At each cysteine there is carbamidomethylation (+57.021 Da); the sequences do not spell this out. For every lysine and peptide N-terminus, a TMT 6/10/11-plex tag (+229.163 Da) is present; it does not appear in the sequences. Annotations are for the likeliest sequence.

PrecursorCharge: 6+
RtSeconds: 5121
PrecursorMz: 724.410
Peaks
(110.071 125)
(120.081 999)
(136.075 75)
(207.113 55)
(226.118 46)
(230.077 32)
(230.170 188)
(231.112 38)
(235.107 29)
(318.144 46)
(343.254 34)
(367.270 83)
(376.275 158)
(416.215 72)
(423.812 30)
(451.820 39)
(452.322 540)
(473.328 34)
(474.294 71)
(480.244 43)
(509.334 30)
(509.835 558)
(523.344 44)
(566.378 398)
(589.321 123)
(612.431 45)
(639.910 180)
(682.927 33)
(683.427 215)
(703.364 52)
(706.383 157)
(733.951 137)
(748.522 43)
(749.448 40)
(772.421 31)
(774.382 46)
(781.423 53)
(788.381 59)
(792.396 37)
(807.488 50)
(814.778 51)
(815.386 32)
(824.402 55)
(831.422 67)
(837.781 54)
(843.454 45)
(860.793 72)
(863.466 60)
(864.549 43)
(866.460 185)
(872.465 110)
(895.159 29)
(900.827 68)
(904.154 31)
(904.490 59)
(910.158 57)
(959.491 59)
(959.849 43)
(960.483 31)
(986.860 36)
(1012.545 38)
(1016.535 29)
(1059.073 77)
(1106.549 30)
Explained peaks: 376.275 -> y1 +K, 367.270 -> y2^2 +K, 423.812 -> y3^2 +L, 452.322 -> y4^2 +G, 509.835 -> y5^2 +D, 566.378 -> y6^2 +L, 639.910 -> y7^2 +F, 683.427 -> y8^2 +S, 733.951 -> y9^2 +T, 807.488 -> y10^2 +F, 343.254 -> b1 +L, 474.294 -> b2 +M, 589.321 -> b3 +D, 703.364 -> b4 +N, 831.422 -> b5 +Q, 1106.549 -> b7 +QF, 788.381 -> b11^2, 1059.073 -> b14^2 +ALK, 706.383 -> b14^3, 781.423 -> b16^3 +PQ, 843.454 -> b18^3 +VS, 872.465 -> b19^3 +S, 910.158 -> b20^3 +I, 815.386 -> b12-NH3^2, 207.113 -> internal SF-CO, 226.118 -> internal PQ, 230.077 -> internal DN, 235.107 -> internal SF, 110.071 -> imm(H), 120.081 -> imm(F), 230.170 -> cleaved tag
What it could be:
- LMDNQQFQFGHALKPQVSSIFTSFLDGLKK | confident
Mods: only the fixed ones | Chemical formula: C189[13C]16H322N44[15N]4O52S | Monoisotopic mass: 4340.4167 Da | Backbone bonds with an ion: 21 of 29 | Protein's organism: Mus musculus | Precursor neutral mass: 4340.416 Da

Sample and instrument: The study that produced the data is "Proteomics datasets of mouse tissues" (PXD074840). Sample species: Mus musculus. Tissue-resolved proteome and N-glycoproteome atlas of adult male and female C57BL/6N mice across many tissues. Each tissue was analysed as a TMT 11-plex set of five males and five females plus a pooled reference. Sample conditions: strain: C57BL/6N; sex: male and female mixed in TMT set. The protease used was trypsin. The fragmentation method was HCD, and the measurements were made on Orbitrap Exploris 240.